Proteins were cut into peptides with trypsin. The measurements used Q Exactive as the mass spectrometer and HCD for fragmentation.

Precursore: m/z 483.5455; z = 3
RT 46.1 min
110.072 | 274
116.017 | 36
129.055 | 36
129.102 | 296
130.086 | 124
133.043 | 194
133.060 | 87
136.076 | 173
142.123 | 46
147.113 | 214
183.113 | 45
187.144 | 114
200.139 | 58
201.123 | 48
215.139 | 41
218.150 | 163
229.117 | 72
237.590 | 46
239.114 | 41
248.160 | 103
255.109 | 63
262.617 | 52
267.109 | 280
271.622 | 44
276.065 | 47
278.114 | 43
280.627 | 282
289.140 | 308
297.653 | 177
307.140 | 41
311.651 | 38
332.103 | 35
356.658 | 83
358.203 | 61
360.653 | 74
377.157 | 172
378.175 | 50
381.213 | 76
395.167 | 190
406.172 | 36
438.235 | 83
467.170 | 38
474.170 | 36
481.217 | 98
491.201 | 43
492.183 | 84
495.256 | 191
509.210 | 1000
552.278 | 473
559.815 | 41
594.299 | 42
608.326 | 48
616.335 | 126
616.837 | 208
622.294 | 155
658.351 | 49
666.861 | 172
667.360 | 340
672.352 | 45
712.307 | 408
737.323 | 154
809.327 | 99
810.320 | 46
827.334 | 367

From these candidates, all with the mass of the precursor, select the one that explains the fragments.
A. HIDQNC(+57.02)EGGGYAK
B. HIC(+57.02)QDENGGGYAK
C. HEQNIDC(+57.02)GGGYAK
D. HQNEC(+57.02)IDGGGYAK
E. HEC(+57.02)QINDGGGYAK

C fits best.

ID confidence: 99%
Fragment ions:
m/z 147.11: y1
m/z 218.15: y2
m/z 381.21: y3
m/z 438.24: y4
m/z 495.26: y5
m/z 552.28: y6
m/z 712.31: y7
m/z 356.66: y7(2+)
m/z 827.33: y8
m/z 267.11: b2
m/z 395.17: b3
m/z 509.21: b4
m/z 255.11: b4(2+)
m/z 622.29: b5
m/z 311.65: b5(2+)
m/z 737.32: b6
m/z 129.10: y1-18
m/z 130.09: y1-17
m/z 200.14: y2-18
m/z 201.12: y2-17
m/z 809.33: y8-18
m/z 377.16: b3-18
m/z 491.20: b4-18
m/z 492.18: b4-17
m/z 360.65: b6-17(2+)
m/z 239.11: a2
m/z 481.22: a4
m/z 594.30: a5
m/z 229.12: int. ID
m/z 276.07: int. DC(+57.02)
m/z 278.11: int. GGY
m/z 332.10: int. C(+57.02)GGG
m/z 110.07: immonium H
m/z 133.04: immonium C(cam)
m/z 136.08: immonium Y